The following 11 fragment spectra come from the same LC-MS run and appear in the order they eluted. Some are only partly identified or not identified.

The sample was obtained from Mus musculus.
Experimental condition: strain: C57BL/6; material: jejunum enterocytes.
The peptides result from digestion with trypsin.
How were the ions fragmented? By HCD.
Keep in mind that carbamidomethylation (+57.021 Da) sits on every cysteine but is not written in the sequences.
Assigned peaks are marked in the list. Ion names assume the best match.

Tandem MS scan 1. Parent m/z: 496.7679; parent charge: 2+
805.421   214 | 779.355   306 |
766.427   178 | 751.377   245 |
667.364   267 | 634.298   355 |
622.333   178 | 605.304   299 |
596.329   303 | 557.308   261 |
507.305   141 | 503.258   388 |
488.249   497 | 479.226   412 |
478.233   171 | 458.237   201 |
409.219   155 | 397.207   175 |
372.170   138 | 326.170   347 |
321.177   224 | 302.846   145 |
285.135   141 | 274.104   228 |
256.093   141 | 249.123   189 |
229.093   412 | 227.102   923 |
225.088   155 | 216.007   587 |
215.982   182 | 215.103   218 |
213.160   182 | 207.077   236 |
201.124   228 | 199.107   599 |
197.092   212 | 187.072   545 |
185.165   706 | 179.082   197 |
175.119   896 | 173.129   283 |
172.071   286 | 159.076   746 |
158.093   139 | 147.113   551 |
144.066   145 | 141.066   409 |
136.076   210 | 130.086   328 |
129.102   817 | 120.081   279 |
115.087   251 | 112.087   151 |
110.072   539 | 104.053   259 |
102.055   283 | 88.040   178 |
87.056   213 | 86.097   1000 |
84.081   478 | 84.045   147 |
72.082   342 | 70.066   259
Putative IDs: no confident match
Precursor neutral mass: 991.521 Da

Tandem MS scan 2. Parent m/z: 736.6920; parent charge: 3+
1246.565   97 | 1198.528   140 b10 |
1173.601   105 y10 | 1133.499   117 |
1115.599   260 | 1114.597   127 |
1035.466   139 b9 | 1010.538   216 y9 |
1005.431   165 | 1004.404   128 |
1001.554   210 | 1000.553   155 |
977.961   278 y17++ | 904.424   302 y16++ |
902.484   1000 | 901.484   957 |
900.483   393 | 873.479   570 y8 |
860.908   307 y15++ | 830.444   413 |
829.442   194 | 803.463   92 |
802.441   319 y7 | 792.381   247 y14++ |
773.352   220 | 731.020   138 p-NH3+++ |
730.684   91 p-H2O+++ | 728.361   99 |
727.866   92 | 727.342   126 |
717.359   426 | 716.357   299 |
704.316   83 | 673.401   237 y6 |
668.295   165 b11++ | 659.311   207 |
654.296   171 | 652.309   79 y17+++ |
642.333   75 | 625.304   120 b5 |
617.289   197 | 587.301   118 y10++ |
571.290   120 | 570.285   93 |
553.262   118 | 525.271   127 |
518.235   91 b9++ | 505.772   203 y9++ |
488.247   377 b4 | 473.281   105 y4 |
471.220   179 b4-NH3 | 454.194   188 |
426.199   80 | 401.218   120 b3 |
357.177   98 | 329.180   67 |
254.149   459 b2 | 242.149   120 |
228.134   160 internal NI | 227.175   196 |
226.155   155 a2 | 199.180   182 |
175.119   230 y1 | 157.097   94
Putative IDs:
  [+26.0157]-LNFSHGSHEYHAESIANIR (very likely)
Calculated monoisotopic mass: 2207.0508 Da | Mass error: +1.5 ppm | Cleavages seen: 11 of 18 | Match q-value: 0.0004 | Protein's organism: Mus musculus | Precursor neutral mass: 2207.054 Da

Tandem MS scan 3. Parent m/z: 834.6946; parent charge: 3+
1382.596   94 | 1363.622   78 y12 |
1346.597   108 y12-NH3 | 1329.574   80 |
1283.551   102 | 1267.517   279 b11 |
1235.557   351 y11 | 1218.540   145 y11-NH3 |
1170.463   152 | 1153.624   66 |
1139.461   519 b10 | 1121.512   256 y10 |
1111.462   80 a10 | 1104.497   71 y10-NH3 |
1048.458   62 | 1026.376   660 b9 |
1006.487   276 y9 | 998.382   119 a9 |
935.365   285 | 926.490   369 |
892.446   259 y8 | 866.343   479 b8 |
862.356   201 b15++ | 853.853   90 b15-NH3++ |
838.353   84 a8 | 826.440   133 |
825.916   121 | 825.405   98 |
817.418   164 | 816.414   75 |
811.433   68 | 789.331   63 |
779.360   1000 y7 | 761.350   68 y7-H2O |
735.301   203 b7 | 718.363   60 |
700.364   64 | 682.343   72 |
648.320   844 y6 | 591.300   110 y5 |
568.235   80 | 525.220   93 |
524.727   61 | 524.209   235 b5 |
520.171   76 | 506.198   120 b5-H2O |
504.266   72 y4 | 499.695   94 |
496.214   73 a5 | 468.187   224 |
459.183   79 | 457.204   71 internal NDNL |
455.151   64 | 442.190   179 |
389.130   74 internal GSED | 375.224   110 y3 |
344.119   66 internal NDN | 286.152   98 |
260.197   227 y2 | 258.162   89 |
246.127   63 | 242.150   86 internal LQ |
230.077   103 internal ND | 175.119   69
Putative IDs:
  [+26.0157]-DGTSHPNMCLQNDNLMGSEDLK (likely)
Precursor neutral mass: 2501.062 Da

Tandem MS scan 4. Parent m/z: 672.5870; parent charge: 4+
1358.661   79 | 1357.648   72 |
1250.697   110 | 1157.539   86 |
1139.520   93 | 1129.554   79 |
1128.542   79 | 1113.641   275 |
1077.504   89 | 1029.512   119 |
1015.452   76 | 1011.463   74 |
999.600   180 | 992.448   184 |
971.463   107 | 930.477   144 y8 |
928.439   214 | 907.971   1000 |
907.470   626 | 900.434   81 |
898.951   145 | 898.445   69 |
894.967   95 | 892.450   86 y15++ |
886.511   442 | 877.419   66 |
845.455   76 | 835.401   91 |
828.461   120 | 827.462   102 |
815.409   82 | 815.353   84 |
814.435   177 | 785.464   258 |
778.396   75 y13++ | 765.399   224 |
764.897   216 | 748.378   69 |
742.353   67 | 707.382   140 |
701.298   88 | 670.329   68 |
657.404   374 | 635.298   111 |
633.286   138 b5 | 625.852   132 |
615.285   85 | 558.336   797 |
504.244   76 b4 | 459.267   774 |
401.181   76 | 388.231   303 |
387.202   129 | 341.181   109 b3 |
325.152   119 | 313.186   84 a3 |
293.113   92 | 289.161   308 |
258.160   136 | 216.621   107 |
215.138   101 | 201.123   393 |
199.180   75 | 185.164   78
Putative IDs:
  [+42.0106]-QGLYELSANNFELHVSQGNHFIK (long shot)
Precursor neutral mass: 2686.319 Da

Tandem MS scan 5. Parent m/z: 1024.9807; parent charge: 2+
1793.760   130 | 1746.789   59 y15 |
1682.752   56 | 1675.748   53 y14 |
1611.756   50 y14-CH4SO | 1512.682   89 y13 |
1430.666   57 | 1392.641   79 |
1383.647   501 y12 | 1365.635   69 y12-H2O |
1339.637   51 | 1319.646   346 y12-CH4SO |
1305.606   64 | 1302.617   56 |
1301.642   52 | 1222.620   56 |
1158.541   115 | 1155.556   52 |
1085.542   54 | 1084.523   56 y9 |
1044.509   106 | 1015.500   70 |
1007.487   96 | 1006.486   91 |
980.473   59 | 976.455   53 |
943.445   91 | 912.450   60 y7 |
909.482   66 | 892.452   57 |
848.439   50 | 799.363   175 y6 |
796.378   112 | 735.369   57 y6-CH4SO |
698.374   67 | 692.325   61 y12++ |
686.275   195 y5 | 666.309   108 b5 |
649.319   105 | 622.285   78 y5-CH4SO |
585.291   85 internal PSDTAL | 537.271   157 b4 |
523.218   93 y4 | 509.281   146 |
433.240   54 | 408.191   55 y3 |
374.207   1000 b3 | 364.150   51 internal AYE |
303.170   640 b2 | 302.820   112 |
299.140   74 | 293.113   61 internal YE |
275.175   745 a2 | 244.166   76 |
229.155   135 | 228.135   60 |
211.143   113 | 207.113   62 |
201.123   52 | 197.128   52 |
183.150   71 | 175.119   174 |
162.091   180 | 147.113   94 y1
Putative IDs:
  [+26.0157]-LYAYEPSDTALLYDNM[+15.9949]K (very likely)
Calculated monoisotopic mass: 2047.9449 Da | Mass error: +1.0 ppm | Cleavages seen: 11 of 16 | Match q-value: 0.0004 | Protein's organism: Mus musculus | Precursor neutral mass: 2047.947 Da

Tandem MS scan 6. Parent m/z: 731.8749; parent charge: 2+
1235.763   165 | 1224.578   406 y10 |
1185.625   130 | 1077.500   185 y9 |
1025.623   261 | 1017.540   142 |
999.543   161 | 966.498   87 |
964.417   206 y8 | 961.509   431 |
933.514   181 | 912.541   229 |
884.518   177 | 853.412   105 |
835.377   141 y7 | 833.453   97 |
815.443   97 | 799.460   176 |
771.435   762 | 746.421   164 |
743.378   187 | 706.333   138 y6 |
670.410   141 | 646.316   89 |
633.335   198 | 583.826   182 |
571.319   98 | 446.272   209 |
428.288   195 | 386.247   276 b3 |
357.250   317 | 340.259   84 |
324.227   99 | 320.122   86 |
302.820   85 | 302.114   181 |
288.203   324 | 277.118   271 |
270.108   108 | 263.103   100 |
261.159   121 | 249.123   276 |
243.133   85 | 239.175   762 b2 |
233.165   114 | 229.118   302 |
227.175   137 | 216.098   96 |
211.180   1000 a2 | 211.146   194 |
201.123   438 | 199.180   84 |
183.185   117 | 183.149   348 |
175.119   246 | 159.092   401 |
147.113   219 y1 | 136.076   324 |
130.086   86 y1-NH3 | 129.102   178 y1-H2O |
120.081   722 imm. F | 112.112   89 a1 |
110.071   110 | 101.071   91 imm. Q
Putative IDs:
  [+26.0157]-IVFLEESSQQEK (likely)
Precursor neutral mass: 1461.735 Da

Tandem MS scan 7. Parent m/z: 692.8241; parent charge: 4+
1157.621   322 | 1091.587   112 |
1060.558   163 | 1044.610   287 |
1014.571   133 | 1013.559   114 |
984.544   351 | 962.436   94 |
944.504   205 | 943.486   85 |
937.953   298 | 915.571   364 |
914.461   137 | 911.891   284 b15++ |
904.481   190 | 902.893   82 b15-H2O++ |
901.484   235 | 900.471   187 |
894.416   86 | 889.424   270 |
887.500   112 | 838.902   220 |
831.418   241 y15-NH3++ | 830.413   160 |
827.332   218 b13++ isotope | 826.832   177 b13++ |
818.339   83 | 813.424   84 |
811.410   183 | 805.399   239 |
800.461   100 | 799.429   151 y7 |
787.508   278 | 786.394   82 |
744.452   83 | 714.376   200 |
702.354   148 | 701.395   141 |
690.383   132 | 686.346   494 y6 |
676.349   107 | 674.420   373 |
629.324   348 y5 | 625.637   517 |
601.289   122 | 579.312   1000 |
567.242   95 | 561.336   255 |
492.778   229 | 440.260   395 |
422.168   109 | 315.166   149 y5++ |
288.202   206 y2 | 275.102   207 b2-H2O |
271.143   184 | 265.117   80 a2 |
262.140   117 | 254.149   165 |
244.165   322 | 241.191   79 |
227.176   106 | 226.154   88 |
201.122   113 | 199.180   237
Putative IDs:
  [+42.0106]-YSHDFNFHINYGDLGFLGPEDLR (long shot)
Precursor neutral mass: 2767.267 Da

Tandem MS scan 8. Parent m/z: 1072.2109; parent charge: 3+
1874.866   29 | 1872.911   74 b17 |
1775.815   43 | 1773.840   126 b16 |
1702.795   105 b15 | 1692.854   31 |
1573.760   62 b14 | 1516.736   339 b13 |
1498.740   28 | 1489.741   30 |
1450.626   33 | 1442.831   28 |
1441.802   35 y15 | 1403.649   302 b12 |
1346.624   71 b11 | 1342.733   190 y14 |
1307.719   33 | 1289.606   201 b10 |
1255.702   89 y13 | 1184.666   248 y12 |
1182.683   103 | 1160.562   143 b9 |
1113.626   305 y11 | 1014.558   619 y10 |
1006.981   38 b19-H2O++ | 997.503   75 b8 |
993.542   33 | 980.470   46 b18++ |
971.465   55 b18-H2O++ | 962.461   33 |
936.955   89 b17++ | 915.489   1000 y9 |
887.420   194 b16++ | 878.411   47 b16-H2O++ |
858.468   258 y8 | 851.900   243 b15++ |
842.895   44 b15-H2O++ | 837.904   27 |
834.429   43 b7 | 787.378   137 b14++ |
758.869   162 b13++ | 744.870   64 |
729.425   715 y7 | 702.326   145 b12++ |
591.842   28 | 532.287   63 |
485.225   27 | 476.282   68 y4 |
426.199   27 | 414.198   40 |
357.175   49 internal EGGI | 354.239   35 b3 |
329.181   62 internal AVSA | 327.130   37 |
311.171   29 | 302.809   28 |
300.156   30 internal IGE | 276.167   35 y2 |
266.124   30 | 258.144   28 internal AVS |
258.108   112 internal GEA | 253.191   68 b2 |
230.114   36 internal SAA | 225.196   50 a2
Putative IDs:
  [+26.0157]-ILTVEDHYYEGGIGEAVSAAVVGEPGVTVTR (toss-up)
Precursor neutral mass: 3213.611 Da

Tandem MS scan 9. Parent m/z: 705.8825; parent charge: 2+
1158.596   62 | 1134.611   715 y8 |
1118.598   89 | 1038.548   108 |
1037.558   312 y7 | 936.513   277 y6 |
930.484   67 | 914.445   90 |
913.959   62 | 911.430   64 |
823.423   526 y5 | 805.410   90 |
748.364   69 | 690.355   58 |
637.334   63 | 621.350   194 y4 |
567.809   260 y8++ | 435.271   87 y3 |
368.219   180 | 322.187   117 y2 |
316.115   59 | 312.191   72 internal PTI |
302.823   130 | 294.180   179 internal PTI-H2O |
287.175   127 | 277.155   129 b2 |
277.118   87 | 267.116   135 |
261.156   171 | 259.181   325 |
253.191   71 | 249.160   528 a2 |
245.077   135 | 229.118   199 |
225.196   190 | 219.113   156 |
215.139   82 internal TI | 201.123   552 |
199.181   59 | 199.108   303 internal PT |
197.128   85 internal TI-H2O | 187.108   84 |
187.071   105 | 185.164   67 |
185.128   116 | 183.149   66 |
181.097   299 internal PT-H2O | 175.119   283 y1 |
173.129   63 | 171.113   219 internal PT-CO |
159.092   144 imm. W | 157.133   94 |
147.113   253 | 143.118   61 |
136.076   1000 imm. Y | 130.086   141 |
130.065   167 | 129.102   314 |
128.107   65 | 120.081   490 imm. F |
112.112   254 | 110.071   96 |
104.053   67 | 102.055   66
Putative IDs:
  IYPTIW[+15.9949]WLFR (likely)
Precursor neutral mass: 1409.750 Da

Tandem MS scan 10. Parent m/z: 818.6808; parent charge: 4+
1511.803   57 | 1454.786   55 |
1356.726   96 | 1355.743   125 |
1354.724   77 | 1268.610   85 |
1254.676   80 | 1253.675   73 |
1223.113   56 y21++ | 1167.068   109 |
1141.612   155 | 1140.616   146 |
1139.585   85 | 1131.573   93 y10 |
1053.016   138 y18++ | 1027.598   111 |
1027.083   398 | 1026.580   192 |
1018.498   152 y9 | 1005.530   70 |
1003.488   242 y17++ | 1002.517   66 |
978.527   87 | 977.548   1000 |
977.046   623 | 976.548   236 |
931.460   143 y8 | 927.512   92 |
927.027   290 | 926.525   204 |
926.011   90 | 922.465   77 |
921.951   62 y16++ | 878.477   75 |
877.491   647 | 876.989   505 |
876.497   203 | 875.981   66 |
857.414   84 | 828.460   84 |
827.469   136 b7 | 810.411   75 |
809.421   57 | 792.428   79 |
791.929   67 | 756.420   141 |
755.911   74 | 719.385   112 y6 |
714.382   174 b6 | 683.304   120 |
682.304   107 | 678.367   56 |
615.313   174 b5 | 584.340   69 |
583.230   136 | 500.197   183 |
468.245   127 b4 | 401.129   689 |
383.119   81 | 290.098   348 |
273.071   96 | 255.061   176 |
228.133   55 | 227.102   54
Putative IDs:
  [+26.0157]-LAEQFVLLNLVYETTDKHLSPDGQYVPR (long shot)
Precursor neutral mass: 3270.694 Da

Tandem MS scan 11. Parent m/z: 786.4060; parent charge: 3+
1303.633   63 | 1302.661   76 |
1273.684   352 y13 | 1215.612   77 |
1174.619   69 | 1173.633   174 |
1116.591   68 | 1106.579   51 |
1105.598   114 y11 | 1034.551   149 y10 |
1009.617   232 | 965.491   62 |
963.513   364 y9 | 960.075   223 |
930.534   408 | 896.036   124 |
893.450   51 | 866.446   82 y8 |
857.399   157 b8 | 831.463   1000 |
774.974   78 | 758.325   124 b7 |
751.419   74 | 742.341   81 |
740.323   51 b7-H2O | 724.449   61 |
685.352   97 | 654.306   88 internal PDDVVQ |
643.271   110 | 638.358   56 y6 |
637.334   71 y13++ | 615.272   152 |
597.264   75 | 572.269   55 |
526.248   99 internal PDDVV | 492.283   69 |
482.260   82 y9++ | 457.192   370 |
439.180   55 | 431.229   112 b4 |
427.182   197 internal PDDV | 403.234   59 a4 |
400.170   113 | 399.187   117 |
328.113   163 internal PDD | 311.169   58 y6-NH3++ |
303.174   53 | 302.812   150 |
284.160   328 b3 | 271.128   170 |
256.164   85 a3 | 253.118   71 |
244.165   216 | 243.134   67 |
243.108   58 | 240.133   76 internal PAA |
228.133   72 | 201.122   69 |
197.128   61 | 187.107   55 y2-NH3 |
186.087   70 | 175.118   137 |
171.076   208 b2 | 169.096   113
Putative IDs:
  [+26.0157]-SGLFPDDVVQPAAAPDLSFSLGK (very likely)
Calculated monoisotopic mass: 2356.1951 Da | Mass error: +0.5 ppm | Cleavages seen: 11 of 22 | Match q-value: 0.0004 | Protein's organism: Mus musculus | Precursor neutral mass: 2356.196 Da